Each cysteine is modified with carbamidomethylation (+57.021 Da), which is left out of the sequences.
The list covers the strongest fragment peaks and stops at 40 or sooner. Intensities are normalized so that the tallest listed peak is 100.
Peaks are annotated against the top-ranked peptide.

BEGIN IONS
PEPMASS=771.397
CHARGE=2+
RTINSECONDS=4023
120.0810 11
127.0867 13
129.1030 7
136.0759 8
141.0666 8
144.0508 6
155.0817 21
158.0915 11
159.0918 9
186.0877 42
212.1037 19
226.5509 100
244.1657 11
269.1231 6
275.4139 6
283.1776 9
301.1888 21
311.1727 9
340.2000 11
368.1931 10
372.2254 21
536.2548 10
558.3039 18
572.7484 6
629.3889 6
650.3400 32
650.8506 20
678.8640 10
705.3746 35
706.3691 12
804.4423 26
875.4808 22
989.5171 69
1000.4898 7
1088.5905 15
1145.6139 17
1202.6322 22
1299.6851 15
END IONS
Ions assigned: 244.1657 y(2); 301.1888 y(3); 372.2254 y(4); 558.3039 y(5); 705.3746 y(6); 804.4423 y(7); 875.4808 y(8); 989.5171 y(9); 1088.5905 y(10); 1145.6139 y(11); 1202.6322 y(12); 1299.6851 y(13); 650.3400 y(13)(2+); 678.8640 y(14)(2+); 186.0877 b(2); 129.1030 y(1)-H2O; 283.1776 y(3)-H2O; 158.0915 a(2); 127.0867 internal GP-CO; 155.0817 internal GP; 212.1037 internal GPG; 269.1231 internal GPGG; 311.1727 internal PGGV; 120.0810 immonium F; 159.0918 immonium W
Top hit: NAGPGGVNAVFWAGPK (0.99)
PTMs: none
Elemental formula: C71H104N20O19
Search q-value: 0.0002
Order not shown by the fragments: N1-A2, P15-K16

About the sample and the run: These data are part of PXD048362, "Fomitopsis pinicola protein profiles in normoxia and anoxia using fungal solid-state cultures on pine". Organism of origin: Fomitopsis pinicola. Protein digestion was performed with trypsin. Spectra from Orbitrap Exploris 480.